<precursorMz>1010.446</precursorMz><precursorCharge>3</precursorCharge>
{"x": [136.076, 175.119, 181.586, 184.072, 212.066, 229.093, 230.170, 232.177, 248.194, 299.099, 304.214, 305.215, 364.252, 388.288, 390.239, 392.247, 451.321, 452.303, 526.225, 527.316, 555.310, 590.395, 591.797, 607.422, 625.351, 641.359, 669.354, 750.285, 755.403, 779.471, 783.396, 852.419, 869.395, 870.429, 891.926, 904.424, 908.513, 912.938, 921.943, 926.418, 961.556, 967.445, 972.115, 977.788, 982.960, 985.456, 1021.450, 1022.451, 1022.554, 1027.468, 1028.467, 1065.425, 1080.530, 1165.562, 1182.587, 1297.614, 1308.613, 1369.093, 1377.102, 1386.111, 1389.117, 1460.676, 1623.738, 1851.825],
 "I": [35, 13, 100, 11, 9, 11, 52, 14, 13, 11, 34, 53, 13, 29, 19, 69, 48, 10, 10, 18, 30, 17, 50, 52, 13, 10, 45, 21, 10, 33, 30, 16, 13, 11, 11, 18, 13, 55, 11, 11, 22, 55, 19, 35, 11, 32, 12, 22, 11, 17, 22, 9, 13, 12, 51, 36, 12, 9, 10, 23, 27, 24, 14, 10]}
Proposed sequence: [TMTpro]-SYNNS[Phospho]DINNYYDC[Carbamidomethyl]NEGDRK[TMTpro]
Confidence: 99%
Mods: a TMTpro tag on the N-terminus, phosphorylation on S5, carbamidomethylation on C13 and a TMTpro tag on K19 | Molecular formula: C111[13C]14H188N31[15N]4O48PS | Calculated mass: 3028.3155 Da | Explained intensity: 60% | Bonds covered: 16 of 18 | From protein: RNA (Uracil-5-)methyltransferase, putative (PF3D7_1133800, Q8II27) | Residues: 245-263 | Taxon: Plasmodium falciparum | Measured neutral mass: 3028.316 Da
Fragment ions:
451.321: y1
607.422: y2
304.214: y2(2+)
779.471: y4
390.239: y4(2+)
908.513: y5
1022.554: y6
1182.587: y7
591.797: y7(2+)
1297.614: y8
1460.676: y9
1623.738: y10
869.395: y11(2+)
1851.825: y12
926.418: y12(2+)
982.960: y13(2+)
392.247: b1
555.310: b2
669.354: b3
783.396: b4
1065.425: b6
590.395: y2-NH3
1165.562: y7-NH3
852.419: b5-H3PO4
967.445: b6-H3PO4
1080.530: b7-H3PO4
1308.613: b9-H3PO4
364.252: a1
527.316: a2
641.359: a3
755.403: a4
977.788: precursor-H3PO4(3+)
229.093: internal NN
136.076: imm(Y)
305.215: cleaved tag

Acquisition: Sample from Plasmodium falciparum 3D7. Digestion enzyme: trypsin. Acquired on Orbitrap Eclipse with HCD.